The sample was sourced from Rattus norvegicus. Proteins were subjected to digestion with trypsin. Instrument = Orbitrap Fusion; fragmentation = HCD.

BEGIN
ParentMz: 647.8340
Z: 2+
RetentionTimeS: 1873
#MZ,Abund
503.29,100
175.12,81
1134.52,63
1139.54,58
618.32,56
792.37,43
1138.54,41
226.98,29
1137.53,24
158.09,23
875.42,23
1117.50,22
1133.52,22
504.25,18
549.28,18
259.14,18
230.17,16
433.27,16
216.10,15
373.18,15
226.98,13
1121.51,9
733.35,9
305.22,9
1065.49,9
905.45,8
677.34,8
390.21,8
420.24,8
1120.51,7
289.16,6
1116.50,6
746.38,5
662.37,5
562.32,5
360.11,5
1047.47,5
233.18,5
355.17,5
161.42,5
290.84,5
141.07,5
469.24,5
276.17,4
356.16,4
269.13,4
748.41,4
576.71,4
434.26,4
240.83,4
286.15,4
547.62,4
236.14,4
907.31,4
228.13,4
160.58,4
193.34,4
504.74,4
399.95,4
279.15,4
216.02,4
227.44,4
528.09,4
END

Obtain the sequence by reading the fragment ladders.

Precursor at m/z 647.8340 and 2+, hence neutral mass 1293.653 Da.

y ladder, starting at 19.018 for water plus a proton, read from the C-terminus:
y1 175.12: +156.10 = R
y2 276.17: +101.05 = T
y3 390.21: +114.04 = N
y4 503.29: +113.08 = L/I
y5 618.32: +115.03 = D
y6 733.35: +115.03 = D
What remains between the final y ion and the whole peptide (MH+)? 561.31 = a gap, perhaps A + W, or E + Q, after taking off the terminal +304.21

Reading from the N-terminal end, the b series starts at a proton (1.007):
b1 433.27: +432.26 = Q with the terminal +304.21
b2 562.32: +129.05 = E
b3 677.34: +115.02 = D
b4 792.37: +115.03 = D
b5 905.45: +113.08 = L/I
Last b ion to MH+ minus water: 371.20 = a gap of unknown composition

Match = (tmtpro)-QEDDLNTR, mass (calc.) = 1293.649 Da. Telling L from I takes more than these masses.

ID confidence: secure
Fragment assignments:
158.09 y1-NH3
175.12 y1
216.10 internal-NT
228.13 internal-LN
259.14 y2-NH3
276.17 y2
305.22 intact tag
360.11 internal-EDD
373.18 y3-NH3
390.21 y3
433.27 b1
503.29 y4
562.32 b2
618.32 y5
677.34 b3
733.35 y6
792.37 b4
905.45 b5